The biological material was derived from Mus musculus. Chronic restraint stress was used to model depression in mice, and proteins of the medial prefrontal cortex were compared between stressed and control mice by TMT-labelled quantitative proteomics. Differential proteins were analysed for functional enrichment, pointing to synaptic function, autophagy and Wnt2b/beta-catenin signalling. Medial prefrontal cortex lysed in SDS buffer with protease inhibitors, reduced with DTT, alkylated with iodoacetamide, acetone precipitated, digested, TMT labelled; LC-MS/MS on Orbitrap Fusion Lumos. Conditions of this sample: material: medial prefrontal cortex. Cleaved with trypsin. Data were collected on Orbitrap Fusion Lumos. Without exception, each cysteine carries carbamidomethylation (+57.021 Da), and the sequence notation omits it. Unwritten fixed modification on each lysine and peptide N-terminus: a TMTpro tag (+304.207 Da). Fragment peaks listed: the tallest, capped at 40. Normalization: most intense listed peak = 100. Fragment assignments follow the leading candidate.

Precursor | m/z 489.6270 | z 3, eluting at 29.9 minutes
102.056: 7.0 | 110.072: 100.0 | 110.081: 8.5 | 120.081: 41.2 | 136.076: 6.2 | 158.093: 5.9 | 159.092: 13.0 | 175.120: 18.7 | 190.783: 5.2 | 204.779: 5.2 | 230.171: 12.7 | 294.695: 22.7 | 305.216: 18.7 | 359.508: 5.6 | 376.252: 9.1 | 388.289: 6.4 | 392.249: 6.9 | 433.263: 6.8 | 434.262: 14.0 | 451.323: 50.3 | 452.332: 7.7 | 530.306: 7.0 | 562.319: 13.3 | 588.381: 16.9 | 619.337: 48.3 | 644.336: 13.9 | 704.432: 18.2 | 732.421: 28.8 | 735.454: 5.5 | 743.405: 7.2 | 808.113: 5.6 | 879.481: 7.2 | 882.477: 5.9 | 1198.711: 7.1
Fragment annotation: 451.323 [y1]; 588.381 [y2]; 294.695 [y2^2]; 735.454 [y3]; 434.262 [b1]; 562.319 [b2]; 619.337 [b3]; 732.421 [b4]; 879.481 [b5]; 704.432 [a4]; 102.056 [E immonium]; 110.072 [H immonium]; 120.081 [F immonium]; 305.216 [whole tag]
Rank 1: EQGLFHK
Reliability: confident, 99%
Formula: C55[13C]14H109N13[15N]4O17; Theoretical neutral mass: 1465.8538 Da; Precursor error: +3.6 ppm; Explained intensity: 70%; Backbone bonds with an ion: 6 of 6; Observed mass: 1465.859 Da